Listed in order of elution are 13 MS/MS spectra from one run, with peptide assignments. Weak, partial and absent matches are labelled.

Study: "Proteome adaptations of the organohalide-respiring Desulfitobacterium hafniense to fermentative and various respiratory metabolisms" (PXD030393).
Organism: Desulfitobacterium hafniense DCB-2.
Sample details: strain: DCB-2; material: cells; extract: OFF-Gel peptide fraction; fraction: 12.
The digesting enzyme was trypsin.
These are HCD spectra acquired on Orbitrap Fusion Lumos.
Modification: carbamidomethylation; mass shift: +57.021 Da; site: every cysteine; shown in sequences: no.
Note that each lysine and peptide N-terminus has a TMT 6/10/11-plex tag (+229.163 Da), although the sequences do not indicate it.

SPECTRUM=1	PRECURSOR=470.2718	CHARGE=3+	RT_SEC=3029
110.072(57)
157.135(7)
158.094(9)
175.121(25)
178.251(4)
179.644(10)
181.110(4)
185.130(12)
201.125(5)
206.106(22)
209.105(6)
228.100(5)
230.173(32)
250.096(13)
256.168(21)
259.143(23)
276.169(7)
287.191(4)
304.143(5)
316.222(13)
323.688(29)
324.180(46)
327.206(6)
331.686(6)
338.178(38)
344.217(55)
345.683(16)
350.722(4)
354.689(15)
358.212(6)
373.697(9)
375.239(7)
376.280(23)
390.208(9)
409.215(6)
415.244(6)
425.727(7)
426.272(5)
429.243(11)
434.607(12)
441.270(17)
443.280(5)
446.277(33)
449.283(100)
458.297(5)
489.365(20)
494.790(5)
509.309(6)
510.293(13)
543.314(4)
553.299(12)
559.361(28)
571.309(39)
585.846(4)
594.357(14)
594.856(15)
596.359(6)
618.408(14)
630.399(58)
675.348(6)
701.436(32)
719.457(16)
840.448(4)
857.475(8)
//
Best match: NP[+15.9949]NHAAIAVTR (low, 60%)
Matched peaks: 110.07 -> Imm-H; 157.14 -> int. AI-CO; 158.09 -> y1-NH3; 175.12 -> y1; 181.11 -> int. HA-CO; 185.13 -> int. AI; 201.13 -> int. VT; 209.11 -> int. HA; 228.10 -> int. P[+15.9949]N; 230.17 -> tag ion; 256.17 -> int. AAI; 259.14 -> y2-NH3; 276.17 -> y2; 316.22 -> a1; 327.21 -> int. AAIA; 344.22 -> b1; 345.68 -> b4-H2O^2+; 354.69 -> b4^2+; 358.21 -> y3-NH3; 375.24 -> y3; 390.21 -> b5^2+; 425.73 -> b6^2+; 446.28 -> y4; 543.31 -> a3; 553.30 -> b3-H2O; 559.36 -> y5; 571.31 -> b3; 630.40 -> y6; 701.44 -> y7

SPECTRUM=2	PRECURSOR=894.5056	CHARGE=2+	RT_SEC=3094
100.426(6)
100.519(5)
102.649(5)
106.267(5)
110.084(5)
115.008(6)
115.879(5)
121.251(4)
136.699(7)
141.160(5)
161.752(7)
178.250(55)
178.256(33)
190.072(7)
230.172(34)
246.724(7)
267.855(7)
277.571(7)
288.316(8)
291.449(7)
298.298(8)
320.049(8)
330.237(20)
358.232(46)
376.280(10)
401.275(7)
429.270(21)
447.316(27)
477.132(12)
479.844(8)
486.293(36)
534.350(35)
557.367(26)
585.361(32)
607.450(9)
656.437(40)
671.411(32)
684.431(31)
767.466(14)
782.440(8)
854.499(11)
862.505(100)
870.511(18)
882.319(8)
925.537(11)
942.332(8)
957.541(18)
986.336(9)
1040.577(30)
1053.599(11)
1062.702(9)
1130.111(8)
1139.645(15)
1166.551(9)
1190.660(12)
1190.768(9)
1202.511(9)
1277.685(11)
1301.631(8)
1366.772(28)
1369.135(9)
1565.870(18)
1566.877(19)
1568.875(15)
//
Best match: QAGVVM[+15.9949]SAQHSAK (high, 99%)
Matched peaks: 230.17 -> tag ion; 330.24 -> a1; 358.23 -> b1; 376.28 -> y1; 401.28 -> a2; 429.27 -> b2; 447.32 -> y2; 486.29 -> b3; 534.35 -> y3; 557.37 -> a4; 585.36 -> b4; 656.44 -> a5; 671.41 -> y4; 684.43 -> b5; 767.47 -> b6-CH4SO; 782.44 -> y5-NH3; 854.50 -> b7-CH4SO; 862.51 -> precursor-CH4SO^2+; 870.51 -> y6; 925.54 -> b8-CH4SO; 957.54 -> y7; 1040.58 -> y8-CH4SO; 1053.60 -> b9-CH4SO; 1139.65 -> y9-CH4SO; 1190.66 -> b10-CH4SO; 1277.69 -> b11-CH4SO; 1366.77 -> y12-CH4SO

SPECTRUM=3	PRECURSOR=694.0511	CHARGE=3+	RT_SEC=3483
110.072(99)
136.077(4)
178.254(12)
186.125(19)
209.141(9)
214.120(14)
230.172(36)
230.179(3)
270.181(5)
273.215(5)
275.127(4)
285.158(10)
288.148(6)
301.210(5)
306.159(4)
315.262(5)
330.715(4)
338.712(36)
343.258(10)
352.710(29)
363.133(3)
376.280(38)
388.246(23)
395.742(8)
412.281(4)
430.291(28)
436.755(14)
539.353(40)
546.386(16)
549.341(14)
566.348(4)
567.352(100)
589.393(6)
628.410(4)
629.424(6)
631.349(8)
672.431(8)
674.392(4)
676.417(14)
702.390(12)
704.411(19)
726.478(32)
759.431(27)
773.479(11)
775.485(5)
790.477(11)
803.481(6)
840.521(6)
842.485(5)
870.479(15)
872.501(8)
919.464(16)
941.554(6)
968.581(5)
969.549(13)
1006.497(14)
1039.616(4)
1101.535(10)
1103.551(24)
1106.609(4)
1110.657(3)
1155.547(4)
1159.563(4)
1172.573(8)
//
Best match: AGLCAPAVHHTM[+15.9949]GGVK (medium, 75%); alternatively AGLCAPAVHH[+15.9949]TMGGVK (very low, 5%)
The fragments leave the site open.
Matched peaks (first sequence): 110.07 -> Imm-H; 214.12 -> int. GGV; 230.17 -> tag ion; 273.22 -> a1; 301.21 -> b1; 376.28 -> y1; 589.39 -> y4; 631.35 -> b4; 672.43 -> y5-CH4SO; 674.39 -> a5; 702.39 -> b5; 773.48 -> y6-CH4SO; 842.49 -> a7; 870.48 -> b7; 941.55 -> a8; 969.55 -> b8; 1106.61 -> b9

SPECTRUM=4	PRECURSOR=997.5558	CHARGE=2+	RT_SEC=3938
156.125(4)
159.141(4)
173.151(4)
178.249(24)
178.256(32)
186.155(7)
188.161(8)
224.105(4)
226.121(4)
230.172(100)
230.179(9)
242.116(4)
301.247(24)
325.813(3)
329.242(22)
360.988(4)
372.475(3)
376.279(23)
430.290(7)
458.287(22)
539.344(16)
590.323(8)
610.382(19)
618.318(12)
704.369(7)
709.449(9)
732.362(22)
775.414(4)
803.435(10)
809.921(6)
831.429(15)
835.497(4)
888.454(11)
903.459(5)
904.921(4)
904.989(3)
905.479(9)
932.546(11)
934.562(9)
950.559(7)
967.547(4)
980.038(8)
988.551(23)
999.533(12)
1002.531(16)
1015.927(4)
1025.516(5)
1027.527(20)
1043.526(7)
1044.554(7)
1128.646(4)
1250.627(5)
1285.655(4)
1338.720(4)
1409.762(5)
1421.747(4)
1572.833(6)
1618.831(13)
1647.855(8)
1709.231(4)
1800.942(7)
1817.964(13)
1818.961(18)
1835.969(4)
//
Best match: VECNVGRP[+15.9949]QVAYK (medium, 75%)
Matched peaks: 230.17 -> tag ion; 242.12 -> int. P[+15.9949]Q; 301.25 -> a1; 329.24 -> b1; 376.28 -> y1; 430.29 -> a2; 458.29 -> b2; 539.34 -> y2; 590.32 -> a3; 610.38 -> y3; 618.32 -> b3; 704.37 -> a4; 709.45 -> y4; 732.36 -> b4; 803.44 -> a5; 809.92 -> b12^2+; 831.43 -> b5; 888.45 -> b6; 950.56 -> y6; 988.55 -> precursor-H2O^2+; 1027.53 -> b7-NH3; 1044.55 -> b7; 1285.66 -> b9; 1618.83 -> b12; 1647.86 -> y12-H2O

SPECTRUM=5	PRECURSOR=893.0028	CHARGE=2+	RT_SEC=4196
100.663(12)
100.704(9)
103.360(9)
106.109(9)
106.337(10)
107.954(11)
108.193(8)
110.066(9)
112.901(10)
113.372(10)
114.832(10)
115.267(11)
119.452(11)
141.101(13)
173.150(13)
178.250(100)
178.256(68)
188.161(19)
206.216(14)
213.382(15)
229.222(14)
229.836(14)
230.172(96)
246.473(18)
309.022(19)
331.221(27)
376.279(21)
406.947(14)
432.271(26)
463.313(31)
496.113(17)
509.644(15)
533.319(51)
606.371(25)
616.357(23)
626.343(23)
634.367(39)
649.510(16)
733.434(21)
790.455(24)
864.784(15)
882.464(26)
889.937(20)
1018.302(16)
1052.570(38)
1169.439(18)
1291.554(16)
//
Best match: TTTTVGLGQAM[+31.9898]SK (fairly high, 90%)
Matched peaks: 230.17 -> tag ion; 331.22 -> b1; 376.28 -> y1; 432.27 -> b2; 463.31 -> y2; 533.32 -> b3; 606.37 -> a4; 616.36 -> b4-H2O; 626.34 -> y3; 634.37 -> b4; 733.43 -> b5; 790.46 -> b6; 882.46 -> y6; 1052.57 -> y8

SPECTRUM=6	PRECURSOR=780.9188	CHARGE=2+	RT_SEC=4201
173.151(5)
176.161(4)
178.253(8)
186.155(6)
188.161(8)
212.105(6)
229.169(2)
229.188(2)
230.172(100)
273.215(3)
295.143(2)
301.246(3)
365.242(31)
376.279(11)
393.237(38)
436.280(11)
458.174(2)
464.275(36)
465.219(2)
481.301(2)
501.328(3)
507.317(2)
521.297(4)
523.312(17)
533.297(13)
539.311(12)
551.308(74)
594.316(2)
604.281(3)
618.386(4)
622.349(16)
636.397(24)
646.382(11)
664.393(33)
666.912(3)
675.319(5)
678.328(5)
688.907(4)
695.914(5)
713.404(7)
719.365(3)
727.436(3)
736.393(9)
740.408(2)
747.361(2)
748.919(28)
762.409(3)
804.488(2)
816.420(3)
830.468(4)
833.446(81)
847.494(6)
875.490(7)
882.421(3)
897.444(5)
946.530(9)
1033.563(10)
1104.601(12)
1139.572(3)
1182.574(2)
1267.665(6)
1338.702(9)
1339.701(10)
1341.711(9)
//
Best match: YASLPNM[+31.9898]M[+15.9949]K (fairly high, 90%)
Matched peaks: 230.17 -> tag ion; 365.24 -> a1; 376.28 -> y1; 393.24 -> b1; 436.28 -> a2; 464.28 -> b2; 523.31 -> y2; 533.30 -> b3-H2O; 551.31 -> b3; 622.35 -> y3-CH4SO; 636.40 -> a4; 646.38 -> b4-H2O; 664.39 -> b4; 736.39 -> y4-CH4SO; 748.92 -> precursor-CH4SO^2+; 833.45 -> y5-CH4SO; 847.49 -> a6; 875.49 -> b6; 897.44 -> y5; 946.53 -> y6-CH4SO; 1033.56 -> y7-CH4SO; 1104.60 -> y8-CH4SO

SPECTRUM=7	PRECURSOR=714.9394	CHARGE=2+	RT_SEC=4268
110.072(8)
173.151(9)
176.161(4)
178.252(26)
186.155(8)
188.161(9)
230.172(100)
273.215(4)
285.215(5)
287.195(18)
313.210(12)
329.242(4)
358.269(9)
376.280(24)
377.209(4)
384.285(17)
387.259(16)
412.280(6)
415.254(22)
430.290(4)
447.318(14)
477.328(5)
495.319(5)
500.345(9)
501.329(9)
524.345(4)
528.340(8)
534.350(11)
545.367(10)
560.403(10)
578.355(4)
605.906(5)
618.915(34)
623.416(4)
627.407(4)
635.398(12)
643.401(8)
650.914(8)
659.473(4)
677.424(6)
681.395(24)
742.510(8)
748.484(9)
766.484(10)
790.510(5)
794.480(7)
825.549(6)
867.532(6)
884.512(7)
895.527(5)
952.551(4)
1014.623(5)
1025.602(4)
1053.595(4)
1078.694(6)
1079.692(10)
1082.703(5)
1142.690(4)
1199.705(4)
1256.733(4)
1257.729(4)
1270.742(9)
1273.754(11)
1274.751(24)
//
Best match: GQLH[+15.9949]LTGTK (fairly high, 90%)
Matched peaks: 110.07 -> Imm-H; 230.17 -> tag ion; 287.20 -> b1; 358.27 -> y1-H2O; 376.28 -> y1; 387.26 -> a2; 415.25 -> b2; 477.33 -> y2; 500.35 -> a3; 528.34 -> b3; 534.35 -> y3; 635.40 -> y4; 681.40 -> b4; 748.48 -> y5; 766.48 -> a5; 794.48 -> b5; 867.53 -> a6; 884.51 -> y6-NH3; 895.53 -> b6; 952.55 -> b7; 1014.62 -> y7; 1025.60 -> a8; 1053.60 -> b8; 1142.69 -> y8

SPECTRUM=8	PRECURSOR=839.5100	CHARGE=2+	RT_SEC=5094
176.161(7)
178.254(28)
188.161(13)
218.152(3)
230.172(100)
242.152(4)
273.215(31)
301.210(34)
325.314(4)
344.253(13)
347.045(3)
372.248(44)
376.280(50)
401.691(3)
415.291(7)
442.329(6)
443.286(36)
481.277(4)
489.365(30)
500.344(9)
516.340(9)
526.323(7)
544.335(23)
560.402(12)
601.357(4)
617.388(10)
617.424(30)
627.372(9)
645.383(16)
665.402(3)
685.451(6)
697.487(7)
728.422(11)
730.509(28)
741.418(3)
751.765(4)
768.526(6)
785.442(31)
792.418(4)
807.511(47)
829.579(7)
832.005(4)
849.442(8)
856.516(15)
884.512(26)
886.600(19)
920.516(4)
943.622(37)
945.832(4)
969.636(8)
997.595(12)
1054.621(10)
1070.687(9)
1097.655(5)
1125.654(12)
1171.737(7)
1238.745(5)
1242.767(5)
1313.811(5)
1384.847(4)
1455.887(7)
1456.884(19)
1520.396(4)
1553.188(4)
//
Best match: AAATTM[+15.9949]GVIGAIK (high, 99%)
Matched peaks: 230.17 -> tag ion; 242.15 -> int. IGA; 273.22 -> a1; 301.21 -> b1; 344.25 -> a2; 372.25 -> b2; 376.28 -> y1; 415.29 -> y6^2+; 443.29 -> b3; 489.37 -> y2; 516.34 -> a4; 526.32 -> b4-H2O; 544.34 -> b4; 560.40 -> y3; 617.39 -> a5; 617.42 -> y4; 627.37 -> b5-H2O; 645.38 -> b5; 728.42 -> b6-CH4SO; 730.51 -> y5; 785.44 -> b7-CH4SO; 792.42 -> b6; 807.51 -> precursor-CH4SO^2+; 829.58 -> y6; 849.44 -> b7; 884.51 -> b8-CH4SO; 886.60 -> y7; 969.64 -> y8-CH4SO; 997.60 -> b9-CH4SO; 1054.62 -> b10-CH4SO; 1070.69 -> y9-CH4SO; 1125.65 -> b11-CH4SO; 1171.74 -> y10-CH4SO; 1238.75 -> b12-CH4SO; 1242.77 -> y11-CH4SO; 1313.81 -> y12-CH4SO

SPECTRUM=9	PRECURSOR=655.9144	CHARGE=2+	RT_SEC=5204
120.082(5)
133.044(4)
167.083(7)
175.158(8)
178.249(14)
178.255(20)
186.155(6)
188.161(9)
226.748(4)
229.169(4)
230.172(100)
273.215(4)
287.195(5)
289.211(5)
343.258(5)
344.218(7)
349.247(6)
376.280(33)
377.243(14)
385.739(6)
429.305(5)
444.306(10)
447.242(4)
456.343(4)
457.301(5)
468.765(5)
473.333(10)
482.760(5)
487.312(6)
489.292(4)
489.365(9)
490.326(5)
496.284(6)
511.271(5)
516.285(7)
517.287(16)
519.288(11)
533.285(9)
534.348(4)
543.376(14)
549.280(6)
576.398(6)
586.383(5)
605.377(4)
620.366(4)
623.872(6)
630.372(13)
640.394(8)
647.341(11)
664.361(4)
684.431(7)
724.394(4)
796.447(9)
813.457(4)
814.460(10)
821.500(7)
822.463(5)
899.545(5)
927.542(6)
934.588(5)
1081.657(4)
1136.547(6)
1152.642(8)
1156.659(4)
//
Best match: FLGTSSIK (high, 98%)
Matched peaks: 120.08 -> Imm-F; 230.17 -> tag ion; 349.25 -> a1; 376.28 -> y1; 377.24 -> b1; 489.37 -> y2; 490.33 -> b2; 576.40 -> y3; 821.50 -> y6; 822.46 -> b6; 934.59 -> y7

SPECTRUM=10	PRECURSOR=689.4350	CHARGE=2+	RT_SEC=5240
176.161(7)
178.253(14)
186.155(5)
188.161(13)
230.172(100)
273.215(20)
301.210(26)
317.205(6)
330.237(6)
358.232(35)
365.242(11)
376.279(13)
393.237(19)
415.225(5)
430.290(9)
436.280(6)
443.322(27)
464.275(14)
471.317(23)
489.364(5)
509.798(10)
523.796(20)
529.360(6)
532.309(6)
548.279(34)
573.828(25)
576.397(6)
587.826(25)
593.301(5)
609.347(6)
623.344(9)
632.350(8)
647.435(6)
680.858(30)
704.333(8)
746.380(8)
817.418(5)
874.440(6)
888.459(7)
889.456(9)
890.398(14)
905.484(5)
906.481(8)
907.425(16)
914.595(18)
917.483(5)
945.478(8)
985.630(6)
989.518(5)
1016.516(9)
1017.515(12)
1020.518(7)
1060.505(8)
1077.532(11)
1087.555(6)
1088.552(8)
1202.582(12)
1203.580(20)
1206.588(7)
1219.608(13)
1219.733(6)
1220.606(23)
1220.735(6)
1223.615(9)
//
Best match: YAPGLASLK (fairly high, 90%)
Matched peaks: 230.17 -> tag ion; 365.24 -> a1; 376.28 -> y1; 393.24 -> b1; 436.28 -> a2; 464.28 -> b2; 489.36 -> y2; 576.40 -> y3; 647.44 -> y4; 914.60 -> y7; 985.63 -> y8

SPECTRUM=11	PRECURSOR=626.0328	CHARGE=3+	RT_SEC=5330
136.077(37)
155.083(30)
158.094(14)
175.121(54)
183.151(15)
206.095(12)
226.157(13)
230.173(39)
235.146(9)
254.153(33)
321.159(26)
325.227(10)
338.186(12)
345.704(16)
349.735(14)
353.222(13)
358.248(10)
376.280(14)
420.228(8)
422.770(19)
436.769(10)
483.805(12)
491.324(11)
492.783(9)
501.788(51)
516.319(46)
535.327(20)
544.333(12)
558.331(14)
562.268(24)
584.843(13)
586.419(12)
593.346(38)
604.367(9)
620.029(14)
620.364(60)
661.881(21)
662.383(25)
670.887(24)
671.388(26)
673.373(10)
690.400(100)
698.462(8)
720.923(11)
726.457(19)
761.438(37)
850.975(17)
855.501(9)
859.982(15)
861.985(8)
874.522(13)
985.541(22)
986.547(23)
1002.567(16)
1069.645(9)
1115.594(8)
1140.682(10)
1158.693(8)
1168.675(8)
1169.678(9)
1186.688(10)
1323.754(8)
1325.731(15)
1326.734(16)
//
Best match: not identified

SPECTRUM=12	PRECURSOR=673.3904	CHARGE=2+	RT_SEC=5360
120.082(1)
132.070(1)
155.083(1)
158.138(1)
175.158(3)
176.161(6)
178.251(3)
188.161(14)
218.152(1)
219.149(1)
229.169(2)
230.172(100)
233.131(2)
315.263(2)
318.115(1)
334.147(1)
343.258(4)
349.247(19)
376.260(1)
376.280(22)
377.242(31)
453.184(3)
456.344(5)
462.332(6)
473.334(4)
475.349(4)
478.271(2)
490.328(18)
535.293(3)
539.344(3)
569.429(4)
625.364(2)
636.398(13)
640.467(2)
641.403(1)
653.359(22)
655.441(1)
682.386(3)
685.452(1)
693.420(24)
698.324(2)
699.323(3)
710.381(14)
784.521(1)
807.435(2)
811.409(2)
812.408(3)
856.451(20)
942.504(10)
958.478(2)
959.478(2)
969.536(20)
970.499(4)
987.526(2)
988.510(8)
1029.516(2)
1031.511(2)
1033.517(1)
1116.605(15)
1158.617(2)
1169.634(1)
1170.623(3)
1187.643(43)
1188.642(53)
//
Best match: FLM[+31.9898]GPYK (fairly high, 90%)
Matched peaks: 120.08 -> Imm-F; 230.17 -> tag ion; 318.12 -> int. M[+31.9898]GP; 334.15 -> int. LM[+31.9898]G; 349.25 -> a1; 376.28 -> y1; 377.24 -> b1; 462.33 -> a2; 490.33 -> b2; 539.34 -> y2; 625.36 -> a3; 636.40 -> y3; 653.36 -> b3; 682.39 -> a4; 693.42 -> y4; 710.38 -> b4; 807.44 -> b5; 856.45 -> y5; 942.50 -> a6; 969.54 -> y6; 970.50 -> b6

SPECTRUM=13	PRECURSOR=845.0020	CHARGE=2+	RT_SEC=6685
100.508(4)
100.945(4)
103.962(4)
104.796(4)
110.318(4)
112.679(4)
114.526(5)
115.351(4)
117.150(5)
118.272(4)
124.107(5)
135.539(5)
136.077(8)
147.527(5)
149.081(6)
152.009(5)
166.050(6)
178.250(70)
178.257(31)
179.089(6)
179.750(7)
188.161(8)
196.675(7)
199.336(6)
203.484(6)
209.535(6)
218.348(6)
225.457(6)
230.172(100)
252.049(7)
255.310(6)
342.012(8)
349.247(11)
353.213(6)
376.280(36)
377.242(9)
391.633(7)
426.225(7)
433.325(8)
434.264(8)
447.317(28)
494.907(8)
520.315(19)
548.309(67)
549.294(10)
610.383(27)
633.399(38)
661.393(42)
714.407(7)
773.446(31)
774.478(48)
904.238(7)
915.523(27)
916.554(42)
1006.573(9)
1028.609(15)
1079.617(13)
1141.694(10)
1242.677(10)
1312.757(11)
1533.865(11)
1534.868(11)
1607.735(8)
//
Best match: FGNILAAYYAK (high, 99%)
Matched peaks: 136.08 -> Imm-Y; 230.17 -> tag ion; 349.25 -> a1; 376.28 -> y1; 377.24 -> b1; 434.26 -> b2; 447.32 -> y2; 520.32 -> a3; 548.31 -> b3; 610.38 -> y3; 633.40 -> a4; 661.39 -> b4; 773.45 -> y4; 774.48 -> b5; 915.52 -> y6; 916.55 -> b7; 1028.61 -> y7; 1079.62 -> b8; 1141.69 -> y8; 1242.68 -> b9; 1312.76 -> y10